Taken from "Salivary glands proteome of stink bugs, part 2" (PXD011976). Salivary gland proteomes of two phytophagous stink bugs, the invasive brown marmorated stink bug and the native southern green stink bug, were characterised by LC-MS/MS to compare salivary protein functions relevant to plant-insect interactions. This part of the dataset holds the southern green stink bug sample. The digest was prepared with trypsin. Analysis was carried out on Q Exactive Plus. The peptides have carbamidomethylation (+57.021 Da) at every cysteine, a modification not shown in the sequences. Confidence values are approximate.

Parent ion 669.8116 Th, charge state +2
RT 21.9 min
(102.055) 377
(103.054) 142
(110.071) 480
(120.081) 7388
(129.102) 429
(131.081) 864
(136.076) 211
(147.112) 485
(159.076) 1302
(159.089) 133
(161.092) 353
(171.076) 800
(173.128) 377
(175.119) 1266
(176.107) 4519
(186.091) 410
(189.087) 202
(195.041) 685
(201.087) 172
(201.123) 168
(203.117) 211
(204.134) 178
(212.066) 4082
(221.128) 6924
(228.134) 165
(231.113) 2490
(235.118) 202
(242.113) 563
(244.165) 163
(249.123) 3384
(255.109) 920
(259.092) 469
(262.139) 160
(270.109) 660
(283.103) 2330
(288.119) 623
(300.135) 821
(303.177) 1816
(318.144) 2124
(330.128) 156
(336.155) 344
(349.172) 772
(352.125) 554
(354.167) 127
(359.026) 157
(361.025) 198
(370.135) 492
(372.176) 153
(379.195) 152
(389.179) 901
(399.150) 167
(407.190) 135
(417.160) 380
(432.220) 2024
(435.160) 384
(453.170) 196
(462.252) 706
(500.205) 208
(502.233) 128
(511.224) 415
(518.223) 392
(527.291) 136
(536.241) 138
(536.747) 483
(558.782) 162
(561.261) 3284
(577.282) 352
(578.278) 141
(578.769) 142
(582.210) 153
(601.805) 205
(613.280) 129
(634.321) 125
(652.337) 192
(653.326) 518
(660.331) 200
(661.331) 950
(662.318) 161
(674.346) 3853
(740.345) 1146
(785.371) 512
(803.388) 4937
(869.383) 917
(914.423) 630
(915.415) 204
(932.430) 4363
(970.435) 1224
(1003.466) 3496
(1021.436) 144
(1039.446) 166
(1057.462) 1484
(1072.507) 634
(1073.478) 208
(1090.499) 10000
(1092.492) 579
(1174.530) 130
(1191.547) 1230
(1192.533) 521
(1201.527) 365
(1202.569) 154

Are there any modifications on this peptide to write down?
No modification to report.

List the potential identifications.
FTSAEELEEQR
Estimated probability: 99%

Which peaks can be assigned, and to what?
102.055,immonium E
120.081,immonium F
131.081,int(SA-CO)
159.076,int(SA)
161.092,int(TS-CO)
171.076,int(TS-H2O)
175.119,y1+
189.087,int(TS)
201.087,int(AE)
221.128,a2+
231.113,b2-H2O+
249.123,b2+
259.092,int(EE)
270.109,int(SAE-H2O)
288.119,int(SAE)
303.177,y2+
318.144,b3-H2O+
330.128,int(AEE)
336.155,b3+
354.167,int(EEL-H2O)
372.176,int(EEL)
379.195,a4+
389.179,b4-H2O+
407.190,b4+
417.160,int(SAEE)
432.220,y3+
502.233,y8++
518.223,b5-H2O+
536.747,y9-H2O++
561.261,y4+
674.346,y5+
785.371,y6-H2O+
803.388,y6+
914.423,y7-H2O+
932.430,y7+
1003.466,y8+
1073.478,y9-NH3+
1090.499,y9+
1174.530,y10-NH3+
1191.547,y10+

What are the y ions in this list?
y1, y2, y3, y4, y5, y6, y7, y8, y9 and y10.

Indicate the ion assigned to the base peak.
Ion y9+ is the peak at m/z 1090.499: the last 9 residues (SAEELEEQR), charge 1+.

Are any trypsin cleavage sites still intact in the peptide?
Missed cleavages: none.

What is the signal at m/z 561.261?
At m/z 561.261: y4+, corresponding to the last 4 residues (EEQR), charge 1+.